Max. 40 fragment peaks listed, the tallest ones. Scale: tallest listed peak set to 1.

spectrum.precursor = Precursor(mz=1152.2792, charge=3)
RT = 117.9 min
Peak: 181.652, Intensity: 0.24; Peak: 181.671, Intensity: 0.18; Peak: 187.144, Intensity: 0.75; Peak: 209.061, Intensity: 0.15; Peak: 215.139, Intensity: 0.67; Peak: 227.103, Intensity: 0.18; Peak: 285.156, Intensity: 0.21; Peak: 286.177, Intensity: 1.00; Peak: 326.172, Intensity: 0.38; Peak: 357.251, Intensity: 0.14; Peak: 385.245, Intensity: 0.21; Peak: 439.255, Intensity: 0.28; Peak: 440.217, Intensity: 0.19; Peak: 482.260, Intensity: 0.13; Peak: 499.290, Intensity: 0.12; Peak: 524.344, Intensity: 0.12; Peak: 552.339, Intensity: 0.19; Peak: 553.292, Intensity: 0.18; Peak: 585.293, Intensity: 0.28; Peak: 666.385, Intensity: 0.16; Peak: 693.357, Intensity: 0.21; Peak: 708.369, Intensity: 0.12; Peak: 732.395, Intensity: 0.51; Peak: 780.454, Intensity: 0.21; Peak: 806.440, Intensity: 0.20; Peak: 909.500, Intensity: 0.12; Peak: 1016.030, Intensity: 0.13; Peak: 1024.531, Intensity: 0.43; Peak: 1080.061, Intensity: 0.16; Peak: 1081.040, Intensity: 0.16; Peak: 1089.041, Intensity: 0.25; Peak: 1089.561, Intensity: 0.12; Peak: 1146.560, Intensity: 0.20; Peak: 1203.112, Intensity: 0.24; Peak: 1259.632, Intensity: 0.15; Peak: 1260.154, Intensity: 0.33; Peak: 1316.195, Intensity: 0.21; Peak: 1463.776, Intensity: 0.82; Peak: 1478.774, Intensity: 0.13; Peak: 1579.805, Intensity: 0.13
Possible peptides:
1) TLAVNPEVLLLDEPTSALDPTTTEKIEEFIR - 0.90
Theoretical neutral mass: 3453.8130 Da
From protein: Phosphate import ATP-binding protein PstB 2 (pstB2, P9WQK9)
Species: Mycobacterium tuberculosis
Precursor neutral mass: 3453.816 Da
What each peak is:
693.357	y5
806.440	y6
1463.776	y12
732.395	y12 2+
1024.531	y18 2+
1089.041	y19 2+
1146.560	y20 2+
1203.112	y21 2+
1316.195	y23 2+
1478.774	y26 2+
215.139	b2
286.177	b3
385.245	b4
499.290	b5
482.260	b5-NH3
187.144	a2
357.251	a4
227.103	internal PE
285.156	internal AVN
326.172	internal PEV
439.255	internal PEVL
440.217	internal VNPE
552.339	internal PEVLL
585.293	internal PTSALD

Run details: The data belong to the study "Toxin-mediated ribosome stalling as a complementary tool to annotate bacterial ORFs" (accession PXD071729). The sample originates from Mycobacterium tuberculosis H37Rv. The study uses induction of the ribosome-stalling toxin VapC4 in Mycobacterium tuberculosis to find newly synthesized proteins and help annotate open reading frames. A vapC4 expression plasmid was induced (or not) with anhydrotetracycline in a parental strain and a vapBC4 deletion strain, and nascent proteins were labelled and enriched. Digestion: trypsin. Which instrument? Orbitrap Eclipse.